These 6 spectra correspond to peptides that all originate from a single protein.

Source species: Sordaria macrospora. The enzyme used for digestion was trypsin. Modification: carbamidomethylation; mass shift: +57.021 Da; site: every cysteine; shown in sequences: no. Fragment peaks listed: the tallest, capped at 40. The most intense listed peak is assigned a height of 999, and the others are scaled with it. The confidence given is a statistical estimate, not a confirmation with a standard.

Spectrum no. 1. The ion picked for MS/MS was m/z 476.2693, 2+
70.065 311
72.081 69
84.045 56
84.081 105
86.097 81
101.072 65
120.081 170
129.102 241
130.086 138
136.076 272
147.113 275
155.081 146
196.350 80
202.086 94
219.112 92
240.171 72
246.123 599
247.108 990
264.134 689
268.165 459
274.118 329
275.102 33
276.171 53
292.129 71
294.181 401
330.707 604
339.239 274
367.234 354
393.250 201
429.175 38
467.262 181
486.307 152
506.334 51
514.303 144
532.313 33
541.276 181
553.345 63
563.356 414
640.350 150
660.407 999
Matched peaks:
147.11  y1 +K
294.18  y2 +F
393.25  y3 +V
506.33  y4 +L
563.36  y5 +G
660.41  y6 +P
330.71  y6++
292.13  b2 +QY
129.10  y1-H2O
130.09  y1-NH3
276.17  y2-H2O
274.12  b2-H2O
275.10  b2-NH3
429.18  b4-NH3
541.28  b5-H2O
640.35  b6-H2O
101.07  a1
264.13  a2
467.26  precursor-H2O++
155.08  PG internal
268.17  PGL internal
367.23  PGLV internal
514.30  PGLVF internal
70.07  imm. P
72.08  imm. V
84.05  imm. Q-NH3
84.08  imm. K-NH3
86.10  imm. L/I
120.08  imm. F
136.08  imm. Y
Suggested sequence: QYPGLVFK
Match probability: 0.99

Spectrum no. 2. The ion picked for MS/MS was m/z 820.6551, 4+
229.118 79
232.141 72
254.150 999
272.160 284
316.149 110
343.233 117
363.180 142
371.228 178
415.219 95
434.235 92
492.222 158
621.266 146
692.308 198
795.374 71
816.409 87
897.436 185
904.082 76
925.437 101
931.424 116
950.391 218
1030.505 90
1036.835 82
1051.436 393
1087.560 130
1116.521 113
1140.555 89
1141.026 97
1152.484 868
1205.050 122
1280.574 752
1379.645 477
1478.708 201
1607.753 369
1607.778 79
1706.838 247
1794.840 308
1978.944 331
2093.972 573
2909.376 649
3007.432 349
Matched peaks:
232.14  y2 +GR
363.18  y3 +M
492.22  y4 +E
621.27  y5 +E
692.31  y6 +A
950.39  y8 +EE
1051.44  y9 +T
1152.48  y10 +T
1280.57  y11 +K
1379.65  y12 +V
1478.71  y13 +V
1607.75  y14 +E
1706.84  y15 +V
897.44  y16++ +S
1978.94  y18 +GQ
2093.97  y19 +D
1140.56  y21++ +SV
1205.05  y22++ +E
2909.38  y27
272.16  b3 +ATV
371.23  b4 +V
1087.56  b11
795.37  y14-H2O++
254.15  b3-H2O
343.23  a4
816.41  precursor-NH3++++
229.12  LD internal
316.15  SLD internal
415.22  VSLD internal
Suggested sequence: ATVVSLDGKESVDGQSVEVVKTTEEAEEMGR
Match probability: 0.99

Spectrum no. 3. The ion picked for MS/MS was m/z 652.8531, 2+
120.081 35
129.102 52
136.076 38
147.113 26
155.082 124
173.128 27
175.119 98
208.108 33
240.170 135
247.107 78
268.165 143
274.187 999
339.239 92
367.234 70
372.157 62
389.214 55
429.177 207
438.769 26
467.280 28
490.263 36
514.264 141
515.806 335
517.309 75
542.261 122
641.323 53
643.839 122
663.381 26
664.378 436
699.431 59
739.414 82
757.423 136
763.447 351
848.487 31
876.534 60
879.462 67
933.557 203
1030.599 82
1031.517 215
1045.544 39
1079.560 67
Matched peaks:
175.12  y1 +R
274.19  y2 +V
389.21  y3 +D
517.31  y4 +K
664.38  y5 +F
763.45  y6 +V
876.53  y7 +L
438.77  y7++
933.56  y8 +G
467.28  y8++
1030.60  y9 +P
515.81  y9++
372.16  b3 +(pyro)-QYP
429.18  b4 +G
542.26  b5 +L
641.32  b6 +V
1031.52  b9 +FKD
247.11  a2
514.26  a5
155.08  PG internal
268.17  PGL internal
367.23  PGLV internal
490.26  VFKD internal
120.08  imm. F
136.08  imm. Y
Suggested sequence: (pyro)-QYPGLVFKDVR
Match probability: 0.99

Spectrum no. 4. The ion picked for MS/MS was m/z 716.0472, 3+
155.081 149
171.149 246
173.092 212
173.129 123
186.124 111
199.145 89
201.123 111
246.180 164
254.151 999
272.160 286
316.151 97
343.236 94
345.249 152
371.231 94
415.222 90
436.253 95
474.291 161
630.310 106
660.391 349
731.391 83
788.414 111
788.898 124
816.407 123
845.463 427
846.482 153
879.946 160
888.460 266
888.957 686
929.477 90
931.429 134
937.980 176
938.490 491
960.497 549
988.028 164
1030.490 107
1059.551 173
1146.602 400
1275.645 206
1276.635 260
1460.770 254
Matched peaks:
246.18  y2 +VK
345.25  y3 +V
173.13  y3++
474.29  y4 +E
660.39  y6 +SV
845.46  y8 +GQ
960.50  y9 +D
1059.55  y10 +V
1146.60  y11 +S
1275.65  y12 +E
1460.77  y14 +GK
888.46  y17++ +SLD
937.98  y18++ +V
173.09  b2 +AT
272.16  b3 +V
371.23  b4 +V
436.25  b9++
879.95  y17-NH3++
929.48  y18-NH3++
155.08  b2-H2O
254.15  b3-H2O
343.24  a4
171.15  VV-CO internal
186.12  GK internal
199.15  VV internal
201.12  TV internal
316.15  SLD internal
Suggested sequence: ATVVSLDGKESVDGQSVEVVK
Match probability: 0.99

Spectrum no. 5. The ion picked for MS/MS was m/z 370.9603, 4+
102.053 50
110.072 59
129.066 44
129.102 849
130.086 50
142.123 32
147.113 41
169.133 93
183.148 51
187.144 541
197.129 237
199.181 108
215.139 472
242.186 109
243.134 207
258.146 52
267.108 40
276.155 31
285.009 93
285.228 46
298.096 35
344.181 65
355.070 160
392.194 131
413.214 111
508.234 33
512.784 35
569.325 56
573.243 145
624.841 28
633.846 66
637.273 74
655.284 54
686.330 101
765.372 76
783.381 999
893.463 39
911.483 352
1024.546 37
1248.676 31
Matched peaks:
147.11  y1 +K
276.16  y2 +E
413.21  y3 +H
573.24  y4 +C
686.33  y5 +L
783.38  y6 +P
392.19  y6++
911.48  y7 +K
512.78  y8++ +I
569.33  y9++ +I
633.85  y10++ +E
215.14  b2 +TL
344.18  b3 +E
129.10  y1-H2O
130.09  y1-NH3
258.15  y2-H2O
765.37  y6-H2O
893.46  y7-H2O
1248.68  y10-H2O
624.84  y10-H2O++
197.13  b2-H2O
187.14  a2
242.19  IK internal
243.13  LE internal
267.11  HE internal
298.10  CH internal
508.23  PLCH internal
637.27  PLCHE internal
110.07  imm. H
Suggested sequence: TLEIIKPLCHEK
Match probability: 0.99

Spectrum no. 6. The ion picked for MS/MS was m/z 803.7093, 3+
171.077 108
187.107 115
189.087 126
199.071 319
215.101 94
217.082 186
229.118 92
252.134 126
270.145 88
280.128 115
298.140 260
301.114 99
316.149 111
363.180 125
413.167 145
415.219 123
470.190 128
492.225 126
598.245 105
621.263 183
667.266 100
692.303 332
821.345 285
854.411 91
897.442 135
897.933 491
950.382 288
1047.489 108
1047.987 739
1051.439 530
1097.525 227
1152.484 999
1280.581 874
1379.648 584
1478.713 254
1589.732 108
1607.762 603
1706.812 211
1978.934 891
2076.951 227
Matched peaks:
363.18  y3 +MGR
492.23  y4 +E
621.26  y5 +E
692.30  y6 +A
821.35  y7 +E
950.38  y8 +E
1051.44  y9 +T
1152.48  y10 +T
1280.58  y11 +K
1379.65  y12 +V
1478.71  y13 +V
1607.76  y14 +E
1706.81  y15 +V
897.44  y16++ +S
1978.93  y18 +GQ
1047.49  y19++ +D
217.08  b2 +ES
316.15  b3 +V
1589.73  y14-H2O
2076.95  y19-NH3
199.07  b2-H2O
298.14  b3-H2O
413.17  b4-H2O
470.19  b5-H2O
598.25  b6-H2O
189.09  a2
187.11  SV internal
215.10  VD internal
229.12  VE internal
301.11  DGQ internal
415.22  SVEV internal
Suggested sequence: ESVDGQSVEVVKTTEEAEEMGR
Match probability: 0.99

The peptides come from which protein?
Porphobilinogen deaminase (SMACR_07975, A0A8S8ZMP3).

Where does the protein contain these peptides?
QYPGLVFK (148-155), QYPGLVFKDVR (148-158), TLEIIKPLCHEK (225-236), ATVVSLDGKESVDGQSVEVVK (275-295), ATVVSLDGKESVDGQSVEVVKTTEEAEEMGR (275-305), ESVDGQSVEVVKTTEEAEEMGR (284-305).

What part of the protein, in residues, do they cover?
They cover 16% of the protein, 54 of its 338 residues.